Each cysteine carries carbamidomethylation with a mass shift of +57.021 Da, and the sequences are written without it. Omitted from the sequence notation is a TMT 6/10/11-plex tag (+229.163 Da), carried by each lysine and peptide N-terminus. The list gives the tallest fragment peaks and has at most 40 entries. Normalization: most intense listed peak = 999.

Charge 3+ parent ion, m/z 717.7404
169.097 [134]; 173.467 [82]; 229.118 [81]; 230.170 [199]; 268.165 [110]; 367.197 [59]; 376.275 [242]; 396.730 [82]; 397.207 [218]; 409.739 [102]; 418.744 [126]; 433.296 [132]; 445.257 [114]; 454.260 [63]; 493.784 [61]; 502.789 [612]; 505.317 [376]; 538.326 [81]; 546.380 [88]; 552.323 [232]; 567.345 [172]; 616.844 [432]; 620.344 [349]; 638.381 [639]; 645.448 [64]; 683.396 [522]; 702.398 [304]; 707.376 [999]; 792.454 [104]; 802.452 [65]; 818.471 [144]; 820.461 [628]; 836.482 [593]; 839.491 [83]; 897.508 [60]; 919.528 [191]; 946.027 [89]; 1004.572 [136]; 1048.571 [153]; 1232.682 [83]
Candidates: {"HSIAPTPAVEVLSDEK": 0.99}
Precursor mass error: +0.2 ppm
Protein's organism: Chaetomium thermophilum
Observed mass: 2150.199 Da
Annotation: y1 (376.275); y2 (505.317); y3 (620.344); y4 (707.376); y5 (820.461); y6 (919.528); y7 (1048.571); b2 (454.260); b3 (567.345); b4 (638.381); b6 (836.482); b6++ (418.744); b8 (1004.572); b8++ (502.789); b9++ (552.323); b10 (1232.682); b10++ (616.844); y5-H2O (802.452); b6-H2O (818.471); b6-H2O++ (409.739); b8-H2O++ (493.784); AP internal (169.097); VE internal (229.118); PAV internal (268.165); APTP internal (367.197); PAVE internal (397.207); intact tag (230.170)

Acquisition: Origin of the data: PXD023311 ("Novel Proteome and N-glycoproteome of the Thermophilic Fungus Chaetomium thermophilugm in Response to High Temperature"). The sample material stems from Thermochaetoides thermophila. The sample: strain: CGMCC 3.17990; material: mycelium; medium: CCM medium; time: 3 days growth; temperature: 30, 50 and 55 °C mixed in one TMT set; fraction: 12. The peptides result from digestion with trypsin. Fragment spectra were generated by HCD and measured on Q Exactive Plus.